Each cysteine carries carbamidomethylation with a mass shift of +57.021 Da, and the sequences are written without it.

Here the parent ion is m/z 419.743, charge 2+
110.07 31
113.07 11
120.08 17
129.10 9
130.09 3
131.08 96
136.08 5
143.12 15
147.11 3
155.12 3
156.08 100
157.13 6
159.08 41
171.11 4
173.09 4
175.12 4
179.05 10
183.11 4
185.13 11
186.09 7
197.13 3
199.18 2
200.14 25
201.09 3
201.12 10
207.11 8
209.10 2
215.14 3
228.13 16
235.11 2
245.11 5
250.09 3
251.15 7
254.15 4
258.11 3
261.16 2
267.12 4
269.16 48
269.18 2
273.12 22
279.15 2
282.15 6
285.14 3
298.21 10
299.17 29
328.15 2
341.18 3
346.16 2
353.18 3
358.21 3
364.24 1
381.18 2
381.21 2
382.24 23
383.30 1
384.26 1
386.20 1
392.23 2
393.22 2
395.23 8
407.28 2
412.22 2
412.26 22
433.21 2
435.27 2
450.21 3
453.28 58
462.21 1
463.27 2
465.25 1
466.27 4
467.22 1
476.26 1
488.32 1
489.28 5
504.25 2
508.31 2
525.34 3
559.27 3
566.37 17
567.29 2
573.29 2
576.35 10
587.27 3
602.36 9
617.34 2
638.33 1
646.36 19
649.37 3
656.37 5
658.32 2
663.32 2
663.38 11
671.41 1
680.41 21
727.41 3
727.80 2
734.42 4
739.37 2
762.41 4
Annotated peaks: y(1)+ +H at 156.08; y(2)+ +L at 269.16; y(3)+ +L at 382.24; y(4)+ +A at 453.28; y(5)+ +I at 566.37; y(6)+ +N at 680.41; b(2)+ +SA at 159.08; b(3)+ +N at 273.12; b(4)+ +I at 386.20; y(2)-H2O+ at 251.15; y(3)-H2O+ at 364.24; y(4)-H2O+ at 435.27; y(6)-NH3+ at 663.38; y(7)-NH3+ at 734.42; a(2)+ at 131.08; a(4)+ at 358.21; internal IA-CO at 157.13; internal IA at 185.13; internal AN at 186.09; internal NI-CO at 200.14; internal NI at 228.13; internal IAL at 298.21; internal ANI at 299.17; internal NIAL at 412.26; imm H at 110.07
Rank 1: SANIALLH
Estimated confidence: 99%
Modified residues: none
Molecular formula: C37H63N11O11
Matched intensity: 68%
Observed mass: 837.471 Da
Specificity: one end was not made by the enzyme
Order taken from the database: S1-A2

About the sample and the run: Proteins were cut into peptides with trypsin. Acquisition was done on Orbitrap Exploris 480.